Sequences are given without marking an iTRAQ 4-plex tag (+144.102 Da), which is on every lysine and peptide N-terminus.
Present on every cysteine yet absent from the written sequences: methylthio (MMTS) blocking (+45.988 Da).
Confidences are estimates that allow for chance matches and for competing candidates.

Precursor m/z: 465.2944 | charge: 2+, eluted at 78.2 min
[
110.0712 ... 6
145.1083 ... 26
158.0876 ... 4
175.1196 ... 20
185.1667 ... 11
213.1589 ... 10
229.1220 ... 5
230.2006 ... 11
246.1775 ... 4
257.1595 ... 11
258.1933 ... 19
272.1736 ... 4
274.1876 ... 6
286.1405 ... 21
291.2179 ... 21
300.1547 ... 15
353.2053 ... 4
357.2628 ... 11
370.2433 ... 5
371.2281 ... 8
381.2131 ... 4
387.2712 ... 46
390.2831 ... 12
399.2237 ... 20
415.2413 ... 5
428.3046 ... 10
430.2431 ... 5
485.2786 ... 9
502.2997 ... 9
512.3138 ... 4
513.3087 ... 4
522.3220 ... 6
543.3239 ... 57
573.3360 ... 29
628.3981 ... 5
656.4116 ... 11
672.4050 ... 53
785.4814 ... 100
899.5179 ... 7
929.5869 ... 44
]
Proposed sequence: LVADLVR
Estimated probability: 0.99
Mods: only the fixed ones | Formula: C39[13C]3H76N11[15N]O11 | Calculated mass: 928.5828 Da | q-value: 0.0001 | Taxon: Acidithiobacillus ferrooxidans | Neutral mass: 928.574 Da
Marked peaks: 145.1083: whole tag, 175.1196: y1+, 185.1667: internal-LV-CO, 213.1589: internal-LV, 230.2006: a1+, 257.1595: y2-NH3+, 258.1933: b1+, 274.1876: y2+, 286.1405: internal-VAD, 300.1547: internal-ADL, 357.2628: b2+, 370.2433: y3-NH3+, 387.2712: y3+, 399.2237: internal-VADL, 502.2997: y4+, 543.3239: b4+, 573.3360: y5+, 656.4116: b5+, 672.4050: y6+, 929.5869: precursor+

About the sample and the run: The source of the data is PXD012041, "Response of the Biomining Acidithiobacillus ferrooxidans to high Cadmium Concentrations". The material is from Acidithiobacillus ferrooxidans ATCC 53993. Recorded for this sample: strain: ATCC 53993; material: cells; itraq mix: control (114), adapted to 100 mM CdSO4 (115), 60 min shock in 75 mM CdSO4 (116). Protease for the digest: trypsin. Analysis was carried out on TripleTOF 5600.